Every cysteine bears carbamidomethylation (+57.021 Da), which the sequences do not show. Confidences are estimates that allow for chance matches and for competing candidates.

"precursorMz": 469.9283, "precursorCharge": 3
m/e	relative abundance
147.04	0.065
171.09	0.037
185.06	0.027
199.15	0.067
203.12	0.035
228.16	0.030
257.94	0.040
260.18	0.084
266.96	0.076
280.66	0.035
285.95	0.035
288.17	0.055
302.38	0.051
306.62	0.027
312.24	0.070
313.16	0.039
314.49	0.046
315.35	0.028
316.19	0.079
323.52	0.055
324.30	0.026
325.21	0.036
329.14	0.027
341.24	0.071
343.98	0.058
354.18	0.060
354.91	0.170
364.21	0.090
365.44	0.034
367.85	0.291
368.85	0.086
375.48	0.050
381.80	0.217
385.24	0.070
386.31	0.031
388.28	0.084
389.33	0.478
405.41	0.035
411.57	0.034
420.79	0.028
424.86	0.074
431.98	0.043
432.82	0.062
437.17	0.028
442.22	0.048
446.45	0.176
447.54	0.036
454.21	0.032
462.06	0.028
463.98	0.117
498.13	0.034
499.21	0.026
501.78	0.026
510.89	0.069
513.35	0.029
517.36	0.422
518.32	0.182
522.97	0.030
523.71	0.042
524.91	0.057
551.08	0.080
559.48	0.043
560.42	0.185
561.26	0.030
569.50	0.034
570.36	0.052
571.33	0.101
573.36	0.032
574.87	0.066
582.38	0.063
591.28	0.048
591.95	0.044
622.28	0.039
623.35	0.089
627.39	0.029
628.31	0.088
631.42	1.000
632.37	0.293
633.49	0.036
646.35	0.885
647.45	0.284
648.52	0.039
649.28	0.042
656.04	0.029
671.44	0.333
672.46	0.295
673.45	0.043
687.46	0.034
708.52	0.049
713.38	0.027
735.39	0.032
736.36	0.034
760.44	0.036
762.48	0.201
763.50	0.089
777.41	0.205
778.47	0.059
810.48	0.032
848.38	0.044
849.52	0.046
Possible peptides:
1. LIHPVAMEEQLK - very high
Mods: none | Theoretical neutral mass: 1406.7592 Da | Error: +2.8 ppm | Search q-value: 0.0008 | Protein's organism: Cutibacterium granulosum | Observed mass: 1406.763 Da
Matched peaks: y1 (147.04), y2 (260.18), y3 (388.28), y4 (517.36), y5 (646.35), y6 (777.41), y6(2+) (389.33), y7 (848.38), b3 (364.21), b5 (560.42), b7 (762.48), b7(2+) (381.80), b8(2+) (446.45), y5-H2O (628.31), b6 or b11(2+) (631.42), precursor-H2O(3+) (463.98), y4 M+1 (518.32), b5 M+1 (561.26), y5 M+1 (647.45), b7 M+1 (763.50), y6 M+1 (778.47)

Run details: Species: Cutibacterium granulosum DSM 20700. The enzyme used for digestion was trypsin. Recorded with CID fragmentation (instrument: Orbitrap Fusion Lumos). Fragment m/z values are accurate only to about 0.5.